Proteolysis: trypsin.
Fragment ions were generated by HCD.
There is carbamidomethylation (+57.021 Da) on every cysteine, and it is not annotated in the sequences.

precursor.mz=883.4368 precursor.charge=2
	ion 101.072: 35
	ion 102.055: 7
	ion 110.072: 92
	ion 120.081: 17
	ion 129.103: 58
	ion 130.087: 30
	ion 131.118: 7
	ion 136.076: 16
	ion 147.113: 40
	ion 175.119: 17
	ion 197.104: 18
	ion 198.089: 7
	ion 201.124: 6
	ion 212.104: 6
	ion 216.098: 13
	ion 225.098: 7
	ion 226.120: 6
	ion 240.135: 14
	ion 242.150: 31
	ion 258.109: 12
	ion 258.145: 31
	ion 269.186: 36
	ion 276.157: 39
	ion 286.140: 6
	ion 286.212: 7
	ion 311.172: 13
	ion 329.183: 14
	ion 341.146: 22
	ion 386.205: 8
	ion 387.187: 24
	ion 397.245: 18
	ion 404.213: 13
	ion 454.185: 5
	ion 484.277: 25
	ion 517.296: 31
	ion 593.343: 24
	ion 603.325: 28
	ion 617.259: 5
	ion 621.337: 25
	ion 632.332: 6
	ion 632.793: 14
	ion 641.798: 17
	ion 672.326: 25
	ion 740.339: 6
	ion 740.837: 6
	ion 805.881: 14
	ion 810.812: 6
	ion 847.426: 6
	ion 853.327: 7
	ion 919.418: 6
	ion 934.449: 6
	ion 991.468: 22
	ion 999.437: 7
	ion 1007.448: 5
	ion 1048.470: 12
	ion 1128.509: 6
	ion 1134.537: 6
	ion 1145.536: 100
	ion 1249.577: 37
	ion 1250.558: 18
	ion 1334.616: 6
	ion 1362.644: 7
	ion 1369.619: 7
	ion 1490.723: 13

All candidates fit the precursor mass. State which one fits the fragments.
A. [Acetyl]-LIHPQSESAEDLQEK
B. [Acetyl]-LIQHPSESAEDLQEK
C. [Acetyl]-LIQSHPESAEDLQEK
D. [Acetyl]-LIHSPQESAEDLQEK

C, that is, [Acetyl]-LIQSHPESAEDLQEK. In terms of matched b and y ions, the counts are 14 for A, 16 for B, 20 for C and 14 for D.

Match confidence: 0.99
Fragment matches:
mz,ion
147.113,y1
276.157,y2
404.213,y3
517.296,y4
632.332,y5
1048.470,y9
1145.536,y10
641.798,y11 2+
1369.619,y12
805.881,y14 2+
269.186,b2
397.245,b3
484.277,b4
621.337,b5
847.426,b7
934.449,b8
1134.537,b10
1249.577,b11
1362.644,b12
1490.723,b13
129.103,y1-H2O
130.087,y1-NH3
258.145,y2-H2O
386.205,y3-H2O
387.187,y3-NH3
1128.509,y10-NH3
632.793,y11-H2O 2+
740.339,y13-H2O 2+
740.837,y13-NH3 2+
603.325,b5-H2O
593.343,a5
197.104,int. SH-CO
198.089,int. QS-H2O
216.098,int. QS
225.098,int. SH
242.150,int. IQ
258.109,int. QE
311.172,int. IQS-H2O
329.183,int. IQS
101.072,immonium Q
102.055,immonium E
110.072,immonium H